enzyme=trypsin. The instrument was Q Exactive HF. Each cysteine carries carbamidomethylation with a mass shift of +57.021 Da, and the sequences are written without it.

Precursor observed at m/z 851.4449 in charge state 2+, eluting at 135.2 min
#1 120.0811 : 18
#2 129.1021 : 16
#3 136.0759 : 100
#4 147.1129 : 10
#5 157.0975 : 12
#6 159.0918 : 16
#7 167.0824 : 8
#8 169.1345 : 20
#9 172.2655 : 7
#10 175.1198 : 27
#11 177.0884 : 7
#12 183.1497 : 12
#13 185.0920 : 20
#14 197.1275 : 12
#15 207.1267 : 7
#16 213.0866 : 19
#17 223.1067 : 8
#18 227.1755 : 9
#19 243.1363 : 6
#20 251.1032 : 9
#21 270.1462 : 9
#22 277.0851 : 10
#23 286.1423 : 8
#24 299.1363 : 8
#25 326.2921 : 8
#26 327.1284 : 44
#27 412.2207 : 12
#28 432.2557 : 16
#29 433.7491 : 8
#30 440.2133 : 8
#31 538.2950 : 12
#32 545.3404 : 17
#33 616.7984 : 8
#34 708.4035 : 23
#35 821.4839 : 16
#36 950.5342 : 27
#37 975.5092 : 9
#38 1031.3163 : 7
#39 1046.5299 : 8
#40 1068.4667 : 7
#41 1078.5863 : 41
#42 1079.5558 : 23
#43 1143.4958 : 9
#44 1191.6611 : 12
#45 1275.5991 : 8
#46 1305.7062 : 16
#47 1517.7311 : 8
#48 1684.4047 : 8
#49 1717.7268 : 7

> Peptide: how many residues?
Length: 15 residues.

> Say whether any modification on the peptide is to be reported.
Nope.

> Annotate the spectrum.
{"y(1)": 175.1198, "y(4)": 432.2557, "y(5)": 545.3404, "y(6)": 708.4035, "y(7)": 821.4839, "y(8)": 950.5342, "y(9)": 1078.5863, "y(10)": 1191.6611, "y(11)": 1305.7062, "b(2)": 185.0920, "b(2)-H2O": 167.0824, "a(2)": 157.0975, "internal PD": 213.0866, "internal PDN": 327.1284, "internal PDNI": 440.2133, "Y immonium": 136.0759}

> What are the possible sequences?
PSPDNIQELYLGSLR
Match probability: 99%
Other contenders: -

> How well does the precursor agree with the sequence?
The error is +1.1 ppm, given a calculated m/z of 851.4440.

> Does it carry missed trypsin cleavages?
Zero.

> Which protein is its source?
Glycine--tRNA ligase alpha subunit (glyQ, B4EZ94, Proteus mirabilis), residues 89 to 103.